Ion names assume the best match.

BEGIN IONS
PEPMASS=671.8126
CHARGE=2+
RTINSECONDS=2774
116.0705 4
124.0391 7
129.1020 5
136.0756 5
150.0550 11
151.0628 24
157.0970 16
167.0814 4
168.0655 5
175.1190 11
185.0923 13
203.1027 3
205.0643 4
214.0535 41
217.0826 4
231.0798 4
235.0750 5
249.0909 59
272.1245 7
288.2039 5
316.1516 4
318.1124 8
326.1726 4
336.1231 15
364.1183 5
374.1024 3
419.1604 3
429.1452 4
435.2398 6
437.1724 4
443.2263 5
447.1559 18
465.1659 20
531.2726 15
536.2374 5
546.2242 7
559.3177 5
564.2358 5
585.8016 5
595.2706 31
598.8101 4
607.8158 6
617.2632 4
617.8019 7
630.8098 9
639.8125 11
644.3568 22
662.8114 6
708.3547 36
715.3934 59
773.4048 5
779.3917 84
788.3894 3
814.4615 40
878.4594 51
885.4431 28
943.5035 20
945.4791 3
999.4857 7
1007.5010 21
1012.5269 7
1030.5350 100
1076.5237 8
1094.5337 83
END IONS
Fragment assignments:
mz,ion
175.1190,y(1)
288.2039,y(2)
435.2398,y(3)
595.2706,y(4)
708.3547,y(5)
779.3917,y(6)
878.4594,y(7)
1007.5010,y(8)
1094.5337,y(9)
249.0909,b(2)
336.1231,b(3)
465.1659,b(4)
564.2358,b(5)
531.2726,y(4)-CH4SO
644.3568,y(5)-CH4SO
715.3934,y(6)-CH4SO
814.4615,y(7)-CH4SO
943.5035,y(8)-CH4SO
1030.5350,y(9)-CH4SO
1076.5237,y(9)-H2O
185.0923,b(2)-CH4SO
231.0798,b(2)-H2O
272.1245,b(3)-CH4SO
318.1124,b(3)-H2O
447.1559,b(4)-H2O
546.2242,b(5)-H2O
617.2632,b(6)-H2O
437.1724,a(4)
536.2374,a(5)
639.8125,precursor-CH4SO++
662.8114,precursor-H2O++
217.0826,int SE
235.0750,int M(+15.99)S
316.1516,int SEV
364.1183,int M(+15.99)SE
Best candidate: TM(+15.99)SEVALC(+57.02)M(+15.99)LR 0.99
Calculated monoisotopic mass: 1341.6091 Da; Matched intensity: 77%; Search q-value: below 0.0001; Source protein: Uncharacterized protein (KIW84_034204, A0A9D4Y2V5); Location: 244-254; Taxon: Pisum sativum; Precursor neutral mass: 1341.611 Da

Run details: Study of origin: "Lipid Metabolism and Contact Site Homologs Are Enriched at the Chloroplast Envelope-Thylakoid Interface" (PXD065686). Sample from Lathyrus oleraceus. Pea chloroplasts were lysed, and membranes were separated on discontinuous then continuous sucrose gradients. Fractions were TCA-precipitated, gel-loaded and digested in-gel with trypsin. Peptides were run by nano-LC-MS/MS on a CSH C18 column with an Orbitrap Eclipse and searched with Mascot. Sample conditions: material: chloroplast membrane fraction; extract: sucrose gradient membrane fraction, in-gel tryptic digest. Protease used: trypsin. Instrument = Orbitrap Eclipse.